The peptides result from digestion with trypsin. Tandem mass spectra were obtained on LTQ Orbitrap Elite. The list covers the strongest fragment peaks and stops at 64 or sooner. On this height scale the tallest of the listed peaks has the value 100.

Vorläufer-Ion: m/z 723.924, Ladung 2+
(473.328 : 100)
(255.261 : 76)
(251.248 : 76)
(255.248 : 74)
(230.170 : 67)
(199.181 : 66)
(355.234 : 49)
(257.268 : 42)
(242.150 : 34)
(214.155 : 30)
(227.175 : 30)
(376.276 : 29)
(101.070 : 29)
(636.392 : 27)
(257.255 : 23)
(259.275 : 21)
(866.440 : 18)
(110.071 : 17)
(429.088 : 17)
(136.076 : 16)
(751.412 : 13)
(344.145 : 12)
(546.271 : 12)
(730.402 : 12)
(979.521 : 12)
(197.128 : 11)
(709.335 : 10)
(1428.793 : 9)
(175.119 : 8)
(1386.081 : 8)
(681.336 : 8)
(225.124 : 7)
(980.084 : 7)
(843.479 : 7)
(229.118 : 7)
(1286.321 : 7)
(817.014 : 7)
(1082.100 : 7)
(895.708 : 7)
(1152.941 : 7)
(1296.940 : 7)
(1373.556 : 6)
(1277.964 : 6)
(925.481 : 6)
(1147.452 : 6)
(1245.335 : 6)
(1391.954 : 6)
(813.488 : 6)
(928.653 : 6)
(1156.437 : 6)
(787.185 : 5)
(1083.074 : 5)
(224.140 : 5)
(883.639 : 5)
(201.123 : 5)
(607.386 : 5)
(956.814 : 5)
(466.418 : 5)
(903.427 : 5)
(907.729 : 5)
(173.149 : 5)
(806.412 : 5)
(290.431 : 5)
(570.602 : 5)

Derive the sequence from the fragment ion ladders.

At charge 2+, a precursor m/z of 723.924 gives a neutral mass of 1445.833 Da.

y ions in order from the C-terminus, measured from water plus a proton (19.018):
y1 376.276: +357.258 = K(+229.16)
y2 473.328: +97.052 = P
y3 636.392: +163.064 = Y
y4 751.412: +115.020 = D
y5 866.440: +115.028 = D
y6 979.521: +113.081 = L/I
From the final y ion to the full peptide (MH+): 467.32 = an open gap

b ions, from the N-terminus, starting at a proton (1.007):
b2 227.175: +226.168 = tentatively L/I + L/I
b3 355.234: +128.059 = Q

Given the precursor mass, the b ion at 355.234 and the y ion at 979.521 break bonds that are 113.09 apart: L/I

Combined: <226.168>QLLDDYPK(tmt). These steps give only the mass of each gap. L = Leu or Ile.

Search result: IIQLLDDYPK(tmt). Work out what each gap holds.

Gap 226.168 -> II (226.168)
Total: 1445.833 Da calculated, 1445.833 Da from the precursor.

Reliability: 0.99
Assignments: 473.33 (y2), 230.17 (intact tag), 199.18 (a2), 355.23 (b3), 227.18 (b2), 376.28 (y1), 101.07 (imm(Q)), 636.39 (y3), 866.44 (y5), 136.08 (imm(Y)), 751.41 (y4), 344.15 (int. LDD), 979.52 (y6)